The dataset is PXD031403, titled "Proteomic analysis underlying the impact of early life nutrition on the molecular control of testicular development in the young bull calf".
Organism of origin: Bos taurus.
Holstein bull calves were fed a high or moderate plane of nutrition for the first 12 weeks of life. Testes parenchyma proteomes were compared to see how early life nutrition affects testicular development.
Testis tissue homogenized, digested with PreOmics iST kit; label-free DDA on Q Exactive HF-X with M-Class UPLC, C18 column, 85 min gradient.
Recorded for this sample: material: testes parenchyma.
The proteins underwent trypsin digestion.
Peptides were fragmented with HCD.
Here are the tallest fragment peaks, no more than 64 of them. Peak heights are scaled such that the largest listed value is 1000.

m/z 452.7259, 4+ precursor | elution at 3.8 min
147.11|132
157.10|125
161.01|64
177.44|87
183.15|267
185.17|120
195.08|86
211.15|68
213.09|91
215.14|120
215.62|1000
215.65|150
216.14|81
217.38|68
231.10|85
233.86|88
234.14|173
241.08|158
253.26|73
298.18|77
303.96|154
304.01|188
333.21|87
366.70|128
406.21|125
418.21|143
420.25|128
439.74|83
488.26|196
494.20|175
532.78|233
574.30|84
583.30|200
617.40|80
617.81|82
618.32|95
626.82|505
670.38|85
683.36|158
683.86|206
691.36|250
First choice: EESPLSTGEHAHLSVSK
Est. probability: 99%
Lower-ranked matches: n/a
Error: -0.2 ppm | Share of listed intensity explained: 45% | Backbone bonds with an ion: 11 of 16 | Observed mass: 1806.874 Da
Labelled peaks: 147.11 = y1, 216.14 = y2-H2O, 231.10 = a2, 234.14 = y2, 241.08 = b2-H2O, 298.18 = int. SPL, 333.21 = y3, 418.21 = y12^3, 420.25 = y4, 439.74 = y8^2, 488.26 = y14^3, 532.78 = y10^2, 574.30 = y11-H2O^2, 583.30 = y11^2, 617.81 = y12-H2O^2, 626.82 = y12^2, 670.38 = y6, 683.36 = y13^2, 683.86 = y13^2 13C